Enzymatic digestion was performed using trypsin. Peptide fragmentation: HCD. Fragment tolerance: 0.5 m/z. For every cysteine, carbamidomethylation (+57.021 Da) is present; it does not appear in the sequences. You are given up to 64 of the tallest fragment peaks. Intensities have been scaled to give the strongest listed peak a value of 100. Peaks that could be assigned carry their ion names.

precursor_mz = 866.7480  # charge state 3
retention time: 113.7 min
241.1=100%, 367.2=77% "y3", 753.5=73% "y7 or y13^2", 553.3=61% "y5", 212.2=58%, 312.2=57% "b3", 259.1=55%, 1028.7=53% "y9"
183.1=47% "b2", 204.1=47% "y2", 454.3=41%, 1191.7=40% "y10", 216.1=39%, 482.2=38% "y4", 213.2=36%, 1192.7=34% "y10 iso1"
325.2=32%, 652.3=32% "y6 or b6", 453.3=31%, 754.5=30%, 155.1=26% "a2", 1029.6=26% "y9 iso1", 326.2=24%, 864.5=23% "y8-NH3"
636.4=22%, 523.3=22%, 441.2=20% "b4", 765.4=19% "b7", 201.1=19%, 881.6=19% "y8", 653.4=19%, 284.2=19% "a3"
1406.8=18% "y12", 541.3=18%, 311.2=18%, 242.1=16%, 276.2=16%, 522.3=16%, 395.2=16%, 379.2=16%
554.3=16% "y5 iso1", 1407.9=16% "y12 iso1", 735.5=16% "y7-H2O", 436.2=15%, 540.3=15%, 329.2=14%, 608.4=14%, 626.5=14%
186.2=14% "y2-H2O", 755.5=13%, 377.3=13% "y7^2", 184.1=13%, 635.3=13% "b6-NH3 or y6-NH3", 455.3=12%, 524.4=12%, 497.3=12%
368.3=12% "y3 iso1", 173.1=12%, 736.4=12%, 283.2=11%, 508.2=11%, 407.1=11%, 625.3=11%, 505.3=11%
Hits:
* (pyro)-QAEEPNLQSLVSQYFQTVADYGK	99%
PTMs: cyclisation to pyroglutamate on the N-terminus
Calculated mass: 2597.2286 Da
Intensity explained: 49%
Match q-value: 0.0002
Precursor neutral mass: 2597.222 Da